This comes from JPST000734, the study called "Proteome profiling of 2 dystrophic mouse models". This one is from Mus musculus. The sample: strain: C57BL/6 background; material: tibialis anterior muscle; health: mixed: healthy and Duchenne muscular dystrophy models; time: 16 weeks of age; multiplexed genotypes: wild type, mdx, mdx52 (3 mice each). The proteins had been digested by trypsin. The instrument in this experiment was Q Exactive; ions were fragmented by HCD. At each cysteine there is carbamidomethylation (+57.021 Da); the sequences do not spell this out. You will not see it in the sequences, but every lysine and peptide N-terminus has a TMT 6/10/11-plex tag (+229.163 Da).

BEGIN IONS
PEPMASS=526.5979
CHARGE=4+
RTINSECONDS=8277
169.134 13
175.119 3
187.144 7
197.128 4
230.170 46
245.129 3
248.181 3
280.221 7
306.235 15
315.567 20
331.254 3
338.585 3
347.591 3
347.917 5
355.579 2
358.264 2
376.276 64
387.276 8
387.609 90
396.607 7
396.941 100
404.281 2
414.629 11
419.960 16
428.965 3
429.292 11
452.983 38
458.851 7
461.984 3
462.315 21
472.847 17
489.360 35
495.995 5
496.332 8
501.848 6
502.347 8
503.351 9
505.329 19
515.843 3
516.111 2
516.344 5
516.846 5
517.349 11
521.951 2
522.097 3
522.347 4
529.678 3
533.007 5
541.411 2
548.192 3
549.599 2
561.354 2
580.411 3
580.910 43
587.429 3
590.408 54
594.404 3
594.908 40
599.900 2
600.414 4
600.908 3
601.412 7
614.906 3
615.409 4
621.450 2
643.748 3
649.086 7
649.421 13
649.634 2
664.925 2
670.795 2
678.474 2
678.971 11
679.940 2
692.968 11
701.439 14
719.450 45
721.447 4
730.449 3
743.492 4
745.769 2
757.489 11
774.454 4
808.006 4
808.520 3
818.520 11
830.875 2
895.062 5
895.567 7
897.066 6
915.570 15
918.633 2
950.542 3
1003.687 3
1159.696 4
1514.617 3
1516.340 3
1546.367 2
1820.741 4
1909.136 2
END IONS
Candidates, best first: {"KKPFPVETLK": 0.99}
Modified residues: only the fixed ones | Calculated mass: 2102.3639 Da | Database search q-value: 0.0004 | Observed mass: 2102.362 Da | Order not shown by the fragments: none
Peak identities:
169.134 internal PV-CO
197.128 internal PV
230.170 whole tag
245.129 internal PF
315.567 b2^3
347.917 b3^3
358.264 y1-H2O
376.276 y1
396.941 b4^3
429.292 b5^3
462.315 b6^3
472.847 b2^2
489.360 y2
505.329 b7^3
522.097 precursor-H2O^4
522.347 precursor-NH3^4
587.429 b1
590.408 y3
594.908 b4^2
692.968 b6^2
701.439 y4-H2O
719.450 y4
757.489 b7^2
808.006 b8^2
808.520 b8^2 isotope
818.520 y5
915.570 y6
1159.696 y8